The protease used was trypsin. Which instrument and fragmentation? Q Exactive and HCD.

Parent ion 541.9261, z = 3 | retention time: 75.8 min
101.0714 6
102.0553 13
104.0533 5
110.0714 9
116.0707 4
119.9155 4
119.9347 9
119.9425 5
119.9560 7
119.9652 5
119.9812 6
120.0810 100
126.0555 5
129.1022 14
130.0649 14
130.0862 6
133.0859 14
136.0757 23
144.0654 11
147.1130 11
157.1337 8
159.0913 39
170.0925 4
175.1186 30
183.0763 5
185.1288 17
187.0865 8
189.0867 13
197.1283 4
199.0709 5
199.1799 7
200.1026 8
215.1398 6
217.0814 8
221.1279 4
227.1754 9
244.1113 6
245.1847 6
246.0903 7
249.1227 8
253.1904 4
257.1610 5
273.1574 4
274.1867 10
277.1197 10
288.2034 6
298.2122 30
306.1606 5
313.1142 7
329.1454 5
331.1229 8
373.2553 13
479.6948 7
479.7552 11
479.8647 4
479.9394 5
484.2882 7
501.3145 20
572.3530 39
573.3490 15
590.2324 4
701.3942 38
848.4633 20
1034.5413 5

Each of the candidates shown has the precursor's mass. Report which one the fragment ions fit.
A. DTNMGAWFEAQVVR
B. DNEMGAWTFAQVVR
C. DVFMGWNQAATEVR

It's A: DTNMGAWFEAQVVR. How many b and y ions match? 10 for A, 5 for B and 2 for C.

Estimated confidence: 99%
Peak identities: imm(F) 120.08, y5 572.35, imm(W) 159.09, y6 701.39, y1 175.12, y7 848.46, y4 501.31, imm(E) 102.06, y3 373.26, a2 189.09, y2 274.19, FE internal 277.12, b3 331.12, AQ internal 200.10, FE-28 internal 249.12, b2 217.08, y4-17 484.29, b3-18 313.11, NM internal 246.09, imm(Q) 101.07, y2-17 257.16, b2-18 199.07, EAQ internal 329.15, y8 1034.54, imm(M) 104.05